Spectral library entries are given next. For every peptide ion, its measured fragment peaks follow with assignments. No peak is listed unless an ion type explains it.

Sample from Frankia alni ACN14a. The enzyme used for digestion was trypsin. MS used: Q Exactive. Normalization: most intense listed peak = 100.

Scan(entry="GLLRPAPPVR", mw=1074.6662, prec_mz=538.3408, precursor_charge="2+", x=np.array([86.097, 112.088, 143.118, 158.093, 171.113, 175.119, 353.225, 371.242, 388.231, 401.752, 440.299, 451.268, 468.296, 529.830, 608.387, 636.383, 775.455, 873.568, 901.567]), intensity=np.array([47, 12, 16, 10, 17, 100, 24, 7, 50, 8, 18, 10, 7, 10, 21, 65, 6, 26, 16]), ion=["imm. L/I", "imm. R-NH3", "a2", "y1-NH3", "b2", "y1", "b7++", "y3", "y7-NH3++", "b8++", "b4", "y4-NH3", "y4", "precursor-NH3++", "b6", "y6", "y7-NH3", "a9", "b9"])
Est. probability: 99%

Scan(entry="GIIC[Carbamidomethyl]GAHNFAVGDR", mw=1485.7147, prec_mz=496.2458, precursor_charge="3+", x=np.array([110.072, 120.081, 133.043, 143.118, 158.093, 171.113, 175.119, 209.104, 218.060, 252.110, 266.125, 274.123, 289.097, 330.141, 331.144, 347.168, 426.156, 446.236, 449.717, 458.225, 513.743, 517.273, 522.255, 593.266, 593.759, 602.271, 658.813, 664.342, 761.363, 778.386, 915.442, 986.481, 1043.502]), intensity=np.array([35, 29, 4, 100, 5, 22, 38, 4, 5, 5, 5, 6, 5, 4, 6, 16, 6, 17, 3, 23, 4, 21, 17, 6, 18, 46, 17, 19, 4, 35, 12, 3, 12]), ion=["imm. H", "imm. F", "imm. C(cam)", "a2", "y1-NH3", "b2", "y1", "AH internal", "C[Carbamidomethyl]G internal", "HN internal", "GAH internal", "IC[Carbamidomethyl] internal", "C[Carbamidomethyl]GA internal", "y3-NH3", "IC[Carbamidomethyl]G internal", "y3", "C[Carbamidomethyl]GAH internal", "y4", "y8-NH3++", "y8++", "y10-NH3++", "y5", "y10++", "y11-H2O++", "y11-NH3++", "y11++", "y12++", "y6", "y7-NH3", "y7", "y8", "y9", "y10"])
Est. probability: 99%

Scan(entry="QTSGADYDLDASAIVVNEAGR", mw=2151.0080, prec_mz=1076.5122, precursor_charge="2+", x=np.array([175.119, 202.119, 212.103, 213.086, 216.098, 230.114, 232.140, 244.093, 279.097, 299.135, 303.177, 317.145, 331.125, 356.156, 357.140, 394.125, 427.193, 428.178, 432.224, 445.205, 542.221, 543.207, 546.263, 560.230, 645.332, 705.285, 706.270, 744.400, 820.312, 821.300, 838.317, 857.484, 928.523, 934.380, 1015.554, 1048.421, 1067.507, 1086.591, 1120.444, 1201.618, 1314.703, 1429.729, 1592.793, 1707.822, 1778.868, 1835.891, 1922.920]), intensity=np.array([10, 9, 16, 8, 5, 24, 15, 13, 6, 7, 29, 6, 26, 7, 45, 9, 13, 41, 12, 6, 32, 43, 60, 9, 73, 9, 18, 90, 19, 17, 7, 45, 46, 10, 73, 12, 49, 93, 6, 100, 68, 68, 48, 37, 8, 15, 17]), ion=["y1", "a2", "b2-H2O", "b2-NH3", "SGA internal", "b2", "y2", "NE internal", "DY internal", "b3-H2O", "y3", "b3", "SGAD internal", "b4-H2O", "b4-NH3", "DYD internal", "b5-H2O", "b5-NH3", "y4", "b5", "b6-H2O", "b6-NH3", "y5", "b6", "y6", "b7-H2O", "b7-NH3", "y7", "b8-H2O", "b8-NH3", "b8", "y8", "y9", "b9-NH3", "y10", "b10-H2O", "precursor-H2O++", "y11", "b11-NH3", "y12", "y13", "y14", "y15", "y16", "y17", "y18", "y19"])
Est. probability: 99%

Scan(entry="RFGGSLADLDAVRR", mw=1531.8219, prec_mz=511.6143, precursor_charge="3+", x=np.array([112.087, 120.081, 157.109, 157.134, 175.119, 185.129, 201.124, 229.118, 251.167, 308.679, 365.222, 484.302, 501.326, 505.253, 505.608, 505.941, 599.326, 615.337, 616.354, 618.339, 679.861, 680.363, 688.868, 689.371, 804.400, 827.440, 1032.511]), intensity=np.array([11, 11, 10, 15, 62, 8, 8, 10, 88, 6, 100, 11, 6, 16, 7, 38, 18, 10, 8, 20, 11, 23, 25, 28, 66, 7, 18]), ion=["imm. R-NH3", "imm. F", "y1-H2O", "LA-CO internal", "y1", "LA internal", "SL internal", "DL internal", "y4++", "y5++", "y6++", "y4-NH3", "y4", "b5", "precursor-H2O+++", "precursor-NH3+++", "y5-NH3", "y12++", "y5", "b6", "b13++", "y13-NH3++", "y13++", "b7", "b8", "y7-NH3", "b10"])
Est. probability: 99%

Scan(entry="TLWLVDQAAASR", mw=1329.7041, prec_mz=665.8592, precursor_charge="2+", x=np.array([101.071, 159.092, 175.119, 185.165, 187.144, 197.129, 213.160, 215.139, 244.093, 262.151, 272.176, 300.171, 333.188, 383.209, 401.218, 404.225, 475.262, 496.291, 514.308, 586.296, 603.321, 718.348, 817.417, 930.502, 1116.580]), intensity=np.array([4, 100, 17, 5, 56, 2, 3, 24, 3, 6, 33, 25, 8, 2, 29, 11, 13, 2, 10, 5, 29, 58, 83, 50, 29]), ion=["imm. Q", "imm. W", "y1", "LV-CO internal", "a2", "b2-H2O", "LV internal", "b2", "DQ internal", "y2", "LW-CO internal", "LW internal", "y3", "b3-H2O", "b3", "y4", "y5", "b4-H2O", "b4", "y6-NH3", "y6", "y7", "y8", "y9", "y10"])
Est. probability: 99%